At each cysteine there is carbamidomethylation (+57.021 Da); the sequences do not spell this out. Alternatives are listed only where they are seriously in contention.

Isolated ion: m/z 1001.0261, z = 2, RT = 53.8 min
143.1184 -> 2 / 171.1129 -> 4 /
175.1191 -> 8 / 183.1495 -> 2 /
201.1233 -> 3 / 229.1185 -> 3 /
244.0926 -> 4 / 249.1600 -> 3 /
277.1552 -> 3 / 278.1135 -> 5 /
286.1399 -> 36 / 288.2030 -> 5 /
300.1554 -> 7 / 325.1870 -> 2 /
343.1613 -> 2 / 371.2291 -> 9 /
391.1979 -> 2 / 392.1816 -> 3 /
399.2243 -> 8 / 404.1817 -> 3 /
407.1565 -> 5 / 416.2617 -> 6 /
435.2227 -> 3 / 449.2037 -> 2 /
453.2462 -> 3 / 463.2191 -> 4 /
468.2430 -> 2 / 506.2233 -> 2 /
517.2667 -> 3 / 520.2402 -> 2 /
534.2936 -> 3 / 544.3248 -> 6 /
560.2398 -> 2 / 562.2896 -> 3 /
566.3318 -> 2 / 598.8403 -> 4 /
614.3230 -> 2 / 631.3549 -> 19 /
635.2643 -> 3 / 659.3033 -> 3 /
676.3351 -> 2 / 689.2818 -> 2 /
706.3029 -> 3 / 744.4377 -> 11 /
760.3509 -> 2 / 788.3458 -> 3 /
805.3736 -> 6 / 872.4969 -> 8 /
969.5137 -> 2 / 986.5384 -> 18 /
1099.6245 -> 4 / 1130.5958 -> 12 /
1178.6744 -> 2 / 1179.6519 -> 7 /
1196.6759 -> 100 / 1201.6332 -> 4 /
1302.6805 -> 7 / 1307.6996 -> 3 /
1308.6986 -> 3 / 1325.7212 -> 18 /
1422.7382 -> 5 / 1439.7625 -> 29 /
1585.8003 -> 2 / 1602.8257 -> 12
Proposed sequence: VADLYNEPINQLSQQLR, very high, 99%
Modified residues: none; Mass error: +2.5 ppm; Matched intensity: 89%; Cleavages seen: 15 of 16; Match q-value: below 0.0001; Source protein: Nucleotide-binding protein (FRAAL6506, Q0RBQ5); Protein positions: 278-294; Protein's organism: Frankia alni; Observed mass: 2000.038 Da
Fragment assignments:
143.1184 -> 2 = a2 / 171.1129 -> 4 = b2 /
175.1191 -> 8 = y1 / 183.1495 -> 2 = unassigned /
201.1233 -> 3 = int. LS / 229.1185 -> 3 = int. DL /
244.0926 -> 4 = int. NE / 249.1600 -> 3 = int. LY-CO /
277.1552 -> 3 = int. LY / 278.1135 -> 5 = int. YN /
286.1399 -> 36 = b3 / 288.2030 -> 5 = y2 /
300.1554 -> 7 = int. ADL / 325.1870 -> 2 = int. PIN /
343.1613 -> 2 = unassigned / 371.2291 -> 9 = a4 /
391.1979 -> 2 = int. LYN / 392.1816 -> 3 = int. DLY /
399.2243 -> 8 = b4 / 404.1817 -> 3 = unassigned /
407.1565 -> 5 = int. YNE / 416.2617 -> 6 = y3 /
435.2227 -> 3 = unassigned / 449.2037 -> 2 = unassigned /
453.2462 -> 3 = int. PINQ / 463.2191 -> 4 = int. ADLY /
468.2430 -> 2 = unassigned / 506.2233 -> 2 = int. DLYN /
517.2667 -> 3 = unassigned / 520.2402 -> 2 = int. LYNE /
534.2936 -> 3 = a5 / 544.3248 -> 6 = y4 /
560.2398 -> 2 = unassigned / 562.2896 -> 3 = b5 /
566.3318 -> 2 = int. PINQL / 598.8403 -> 4 = y10++ /
614.3230 -> 2 = y5-NH3 / 631.3549 -> 19 = y5 /
635.2643 -> 3 = unassigned / 659.3033 -> 3 = b6-NH3 /
676.3351 -> 2 = b6 / 689.2818 -> 2 = unassigned /
706.3029 -> 3 = unassigned / 744.4377 -> 11 = y6 /
760.3509 -> 2 = unassigned / 788.3458 -> 3 = b7-NH3 /
805.3736 -> 6 = b7 / 872.4969 -> 8 = y7 /
969.5137 -> 2 = y8-NH3 / 986.5384 -> 18 = y8 /
1099.6245 -> 4 = y9 / 1130.5958 -> 12 = unassigned /
1178.6744 -> 2 = y10-H2O / 1179.6519 -> 7 = y10-NH3 /
1196.6759 -> 100 = y10 / 1201.6332 -> 4 = unassigned /
1302.6805 -> 7 = unassigned / 1307.6996 -> 3 = y11-H2O /
1308.6986 -> 3 = y11-NH3 / 1325.7212 -> 18 = y11 /
1422.7382 -> 5 = y12-NH3 / 1439.7625 -> 29 = y12 /
1585.8003 -> 2 = b14 / 1602.8257 -> 12 = y13

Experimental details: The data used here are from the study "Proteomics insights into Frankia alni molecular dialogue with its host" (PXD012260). The sample was sourced from Frankia alni ACN14a. Recorded for this sample: strain: ACN14a. The digestion used trypsin. Which instrument? Q Exactive.